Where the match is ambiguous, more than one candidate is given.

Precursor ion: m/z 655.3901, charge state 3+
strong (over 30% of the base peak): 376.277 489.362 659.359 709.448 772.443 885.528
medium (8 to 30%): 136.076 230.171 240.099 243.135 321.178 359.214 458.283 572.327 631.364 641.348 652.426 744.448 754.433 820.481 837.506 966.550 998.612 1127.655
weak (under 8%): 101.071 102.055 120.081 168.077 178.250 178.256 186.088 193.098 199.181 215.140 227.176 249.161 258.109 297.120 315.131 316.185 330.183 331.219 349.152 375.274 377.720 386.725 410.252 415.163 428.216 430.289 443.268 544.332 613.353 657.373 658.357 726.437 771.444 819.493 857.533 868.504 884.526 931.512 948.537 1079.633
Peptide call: [TMT6plex]-EVNSLLLEQGYLK[TMT6plex]
Reliability: confident, 99%
Mods: a TMT 6/10/11-plex tag on the N-terminus and a TMT 6/10/11-plex tag on K13
Calculated mass: 1963.1396 Da
Mass error: +4.5 ppm
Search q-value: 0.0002
Source protein: Cobalamin (Vitamin B12) biosynthesis CbiG protein (Dhaf_1299, B8G237)
Organism: Desulfitobacterium hafniense
Neutral mass: 1963.148 Da
Labelled peaks: {"101.071": "imm(Q)", "102.055": "imm(E)", "136.076": "imm(Y)", "186.088": "internal QG", "199.181": "internal LL-CO", "215.140": "internal LE-CO", "227.176": "internal LL", "230.171": "whole tag", "240.099": "internal EQ-H2O", "243.135": "internal LE", "258.109": "internal EQ", "297.120": "internal EQG-H2O", "315.131": "internal EQG", "331.219": "a1", "349.152": "internal QGY", "359.214": "b1", "376.277": "y1", "428.216": "internal LEQG", "430.289": "a2", "458.283": "b2", "489.362": "y2", "544.332": "a3", "572.327": "b3", "631.364": "a4", "641.348": "b4-H2O", "652.426": "y3", "659.359": "b4", "709.448": "y4", "744.448": "a5", "754.433": "b5-H2O", "772.443": "b5", "820.481": "y5-NH3", "837.506": "y5", "857.533": "a6", "868.504": "b6-NH3", "885.528": "b6", "948.537": "y6-H2O", "966.550": "y6", "998.612": "b7", "1079.633": "y7", "1127.655": "b8"}

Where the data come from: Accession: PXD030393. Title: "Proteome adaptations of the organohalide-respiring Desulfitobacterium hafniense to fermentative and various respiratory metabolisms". Taxonomy: Desulfitobacterium hafniense DCB-2. Sample details: strain: DCB-2; material: cells; extract: OFF-Gel peptide fraction; fraction: 02. Enzymatic digestion was performed using trypsin. The instrument in this experiment was Orbitrap Fusion Lumos; ions were fragmented by HCD.